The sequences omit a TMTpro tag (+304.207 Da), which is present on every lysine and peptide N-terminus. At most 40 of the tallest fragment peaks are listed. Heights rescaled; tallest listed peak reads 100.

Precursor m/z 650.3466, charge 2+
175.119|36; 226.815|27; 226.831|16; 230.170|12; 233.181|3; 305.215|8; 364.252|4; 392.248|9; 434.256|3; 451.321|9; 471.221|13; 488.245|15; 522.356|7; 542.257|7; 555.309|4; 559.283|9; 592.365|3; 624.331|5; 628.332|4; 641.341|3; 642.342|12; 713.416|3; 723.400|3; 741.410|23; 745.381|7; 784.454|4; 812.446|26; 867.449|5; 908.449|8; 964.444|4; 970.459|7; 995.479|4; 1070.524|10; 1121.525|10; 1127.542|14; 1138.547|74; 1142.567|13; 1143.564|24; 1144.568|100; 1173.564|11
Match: SYSVAPTDR (99%)
Monoisotopic mass: 1298.6791 Da
Share of listed intensity explained: 35%
Bond coverage: 6 of 8
Protein match: Putative protease (Bd1541, Q6MMT2)
Species: Bdellovibrio bacteriovorus
Identified fragments: 175.119 (y1), 305.215 (tag ion), 364.252 (a1), 392.248 (b1), 471.221 (y4-NH3), 488.245 (y4), 542.257 (y5-NH3), 555.309 (b2), 559.283 (y5), 624.331 (b3-H2O), 641.341 (p-H2O 2+), 642.342 (b3), 713.416 (a4), 723.400 (b4-H2O), 741.410 (b4), 745.381 (y7), 784.454 (a5), 812.446 (b5), 908.449 (y8)

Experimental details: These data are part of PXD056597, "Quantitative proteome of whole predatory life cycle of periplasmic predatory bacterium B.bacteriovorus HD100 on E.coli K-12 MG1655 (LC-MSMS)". The sample originates from Bdellovibrio bacteriovorus HD100. Sample details: strain: HD100 and K-12 MG1655; material: cell pellet; genotype: wild type; medium: Ca/HEPES buffer. Enzymatic digestion was performed using trypsin. Analysis was carried out on Orbitrap Fusion Lumos.